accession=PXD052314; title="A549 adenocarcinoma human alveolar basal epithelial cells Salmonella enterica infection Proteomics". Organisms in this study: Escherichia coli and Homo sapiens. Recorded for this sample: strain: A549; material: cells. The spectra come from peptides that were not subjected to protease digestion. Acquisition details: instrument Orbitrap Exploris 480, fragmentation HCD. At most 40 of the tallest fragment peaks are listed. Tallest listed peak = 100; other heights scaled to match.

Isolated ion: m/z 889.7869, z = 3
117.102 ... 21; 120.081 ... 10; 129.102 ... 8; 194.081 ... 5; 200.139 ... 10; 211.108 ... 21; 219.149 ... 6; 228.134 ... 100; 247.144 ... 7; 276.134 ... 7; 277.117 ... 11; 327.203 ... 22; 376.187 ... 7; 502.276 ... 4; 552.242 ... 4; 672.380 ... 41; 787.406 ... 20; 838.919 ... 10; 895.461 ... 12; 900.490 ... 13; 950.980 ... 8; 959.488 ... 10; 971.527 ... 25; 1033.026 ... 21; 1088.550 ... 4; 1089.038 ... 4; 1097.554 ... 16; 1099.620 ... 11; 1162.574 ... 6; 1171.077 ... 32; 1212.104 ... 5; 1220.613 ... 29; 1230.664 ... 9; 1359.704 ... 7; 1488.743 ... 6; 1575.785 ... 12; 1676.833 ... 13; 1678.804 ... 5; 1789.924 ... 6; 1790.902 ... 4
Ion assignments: 120.081 (immonium F), 200.139 (a_2), 211.108 (b_2-NH3), 219.149 (int. VF-CO), 228.134 (b_2), 247.144 (int. VF), 276.134 (int. FQ), 277.117 (int. FE), 327.203 (b_3), 376.187 (int. VFE), 502.276 (y_4), 552.242 (int. FEFQ), 672.380 (y_6), 787.406 (y_7), 838.919 (y_15(2+)), 895.461 (y_16(2+)), 900.490 (y_8), 950.980 (y_17-NH3(2+)), 959.488 (y_17(2+)), 971.527 (y_9), 1033.026 (y_18(2+)), 1088.550 (y_19-H2O(2+)), 1089.038 (y_19-NH3(2+)), 1097.554 (y_19(2+)), 1099.620 (y_10), 1162.574 (b_10-NH3), 1171.077 (y_20(2+)), 1212.104 (y_21-NH3(2+)), 1220.613 (y_21(2+)), 1230.664 (y_11), 1359.704 (y_12), 1488.743 (y_13), 1575.785 (y_14), 1676.833 (y_15), 1678.804 (b_14-H2O), 1789.924 (y_16)
Peptide call: VQVFEFQLTSEEMKAIDGLNRNV - 99%
Error: +0.6 ppm | Bonds covered: 17 of 22